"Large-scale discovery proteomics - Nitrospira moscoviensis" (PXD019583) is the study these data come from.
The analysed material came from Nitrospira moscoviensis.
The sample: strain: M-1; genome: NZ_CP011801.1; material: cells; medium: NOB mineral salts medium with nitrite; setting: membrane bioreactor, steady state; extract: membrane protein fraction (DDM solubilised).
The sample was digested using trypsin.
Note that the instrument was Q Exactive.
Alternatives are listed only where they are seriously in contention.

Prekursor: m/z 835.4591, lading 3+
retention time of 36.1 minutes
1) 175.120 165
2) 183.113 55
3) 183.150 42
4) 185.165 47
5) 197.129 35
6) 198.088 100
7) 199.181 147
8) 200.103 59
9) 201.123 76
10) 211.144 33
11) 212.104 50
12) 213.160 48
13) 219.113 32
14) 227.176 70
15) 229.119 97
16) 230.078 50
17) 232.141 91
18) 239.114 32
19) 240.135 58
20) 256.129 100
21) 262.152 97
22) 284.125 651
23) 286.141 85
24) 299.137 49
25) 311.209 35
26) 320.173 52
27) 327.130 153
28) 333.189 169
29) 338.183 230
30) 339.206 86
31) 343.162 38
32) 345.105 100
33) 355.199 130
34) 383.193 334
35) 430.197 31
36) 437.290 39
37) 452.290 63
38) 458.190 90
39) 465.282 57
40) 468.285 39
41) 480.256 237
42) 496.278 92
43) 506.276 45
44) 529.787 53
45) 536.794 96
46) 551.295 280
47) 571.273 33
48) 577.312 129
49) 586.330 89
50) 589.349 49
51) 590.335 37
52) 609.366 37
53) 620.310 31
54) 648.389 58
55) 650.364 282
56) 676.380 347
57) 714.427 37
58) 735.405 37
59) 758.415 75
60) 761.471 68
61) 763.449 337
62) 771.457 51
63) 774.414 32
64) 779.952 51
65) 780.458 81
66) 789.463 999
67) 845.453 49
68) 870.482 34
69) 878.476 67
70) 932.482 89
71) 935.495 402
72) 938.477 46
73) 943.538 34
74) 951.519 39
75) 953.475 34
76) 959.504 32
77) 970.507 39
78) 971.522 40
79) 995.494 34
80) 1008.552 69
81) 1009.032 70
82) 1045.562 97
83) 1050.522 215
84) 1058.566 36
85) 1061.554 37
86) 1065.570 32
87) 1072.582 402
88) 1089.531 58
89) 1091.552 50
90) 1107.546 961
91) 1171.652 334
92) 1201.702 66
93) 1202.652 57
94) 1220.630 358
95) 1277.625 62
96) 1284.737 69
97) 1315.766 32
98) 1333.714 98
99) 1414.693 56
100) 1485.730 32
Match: SLHPAAVIPGEVILGDGDIVAFTGR
Certainty: 99%
Modifications: none | Molecular formula: C113H182N30O34 | Explained intensity: 77% | Bond coverage: 21 of 24 | Protein match: Urease subunit beta (ureB, A0A0K2G9Q4) | Position in protein: 25-49 | Precursor neutral mass: 2503.355 Da | Residues whose order the peaks leave open: S1-L2, P4-A5, P9-G10
Ion assignments:
y1 175.120
b2-H2O 183.113
int. IP-CO 183.150
int. VI-CO 185.165
int. IL-CO 199.181
b2 201.123
int. IP 211.144
int. VI 213.160
int. AF 219.113
int. IL 227.176
int. EV 229.119
int. GDG 230.078
y2 232.141
int. PAA 240.135
int. PGE 284.125
int. GEV 286.141
b3-H2O 320.173
y3 333.189
b3 338.183
int. PAAV 339.206
int. LGDG 343.162
int. GDGD 345.105
int. PGEV 383.193
int. PAAVI 452.290
y4 480.256
int. PGEVI 496.278
b5 506.276
b11++ 536.794
y5 551.295
b6 577.312
b12++ 586.330
int. PGEVIL 609.366
a7 648.389
y6 650.364
b7 676.380
a8 761.471
y7 763.449
b8-H2O 771.457
b8 789.463
y8 878.476
y9 935.495
b10 943.538
y10 1050.522
b11 1072.582
y11-H2O 1089.531
y11 1107.546
b12 1171.652
y12 1220.630
b13 1284.737
y13 1333.714